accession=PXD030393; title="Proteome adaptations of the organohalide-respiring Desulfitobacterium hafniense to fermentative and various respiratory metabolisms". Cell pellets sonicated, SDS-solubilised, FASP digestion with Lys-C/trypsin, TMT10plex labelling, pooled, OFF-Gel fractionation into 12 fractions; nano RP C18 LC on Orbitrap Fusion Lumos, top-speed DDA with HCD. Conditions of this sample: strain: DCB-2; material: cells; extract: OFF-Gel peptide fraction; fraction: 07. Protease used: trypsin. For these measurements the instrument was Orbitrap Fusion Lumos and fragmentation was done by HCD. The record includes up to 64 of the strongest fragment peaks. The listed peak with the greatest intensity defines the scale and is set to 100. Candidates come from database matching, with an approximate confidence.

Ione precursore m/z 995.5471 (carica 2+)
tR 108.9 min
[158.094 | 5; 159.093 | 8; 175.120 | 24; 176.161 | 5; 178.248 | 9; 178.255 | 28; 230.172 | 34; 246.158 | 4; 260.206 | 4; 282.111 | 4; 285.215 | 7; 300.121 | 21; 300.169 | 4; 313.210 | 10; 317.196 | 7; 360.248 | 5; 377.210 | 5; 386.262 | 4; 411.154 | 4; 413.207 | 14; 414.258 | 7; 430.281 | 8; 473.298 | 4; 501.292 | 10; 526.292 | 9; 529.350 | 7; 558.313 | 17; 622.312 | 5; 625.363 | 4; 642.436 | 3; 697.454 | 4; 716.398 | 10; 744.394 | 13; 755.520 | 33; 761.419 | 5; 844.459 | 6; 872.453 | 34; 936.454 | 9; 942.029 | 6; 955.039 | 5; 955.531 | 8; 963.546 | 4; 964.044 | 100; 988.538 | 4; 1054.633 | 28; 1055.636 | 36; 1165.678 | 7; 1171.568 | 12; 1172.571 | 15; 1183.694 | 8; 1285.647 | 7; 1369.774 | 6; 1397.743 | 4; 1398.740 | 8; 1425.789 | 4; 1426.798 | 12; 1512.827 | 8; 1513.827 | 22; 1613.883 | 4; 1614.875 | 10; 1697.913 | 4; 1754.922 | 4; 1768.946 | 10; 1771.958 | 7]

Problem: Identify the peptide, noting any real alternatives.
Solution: [TMT6plex]-M[Oxidation]TSGWQPSDLIVIAAR - 99%

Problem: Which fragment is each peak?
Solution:
175.12 y1
246.16 y2
317.20 y3
430.28 y4
529.35 y5
642.44 y6
755.52 y7
1054.63 y10
1425.79 y13
1512.83 y14
1613.88 y15
377.21 b1
622.31 b4
936.45 b6
158.09 y1-NH3
300.17 y3-NH3
1165.68 y11-NH3
414.26 b2-CH4SO
501.29 b3-CH4SO
558.31 b4-CH4SO
744.39 b5-CH4SO
872.45 b6-CH4SO
1171.57 b9-CH4SO
1397.74 b11-CH4SO
963.55 precursor-CH4SO++
282.11 int PSD-H2O
300.12 int PSD
413.21 int PSDL
526.29 int PSDLI
625.36 int PSDLIV
159.09 immonium W
230.17 tag ion
1055.64 y10 isotope
1172.57 b9-CH4SO isotope

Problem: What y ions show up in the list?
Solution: y1, y2, y3, y4, y5, y6, y7, y10, y13, y14 and y15.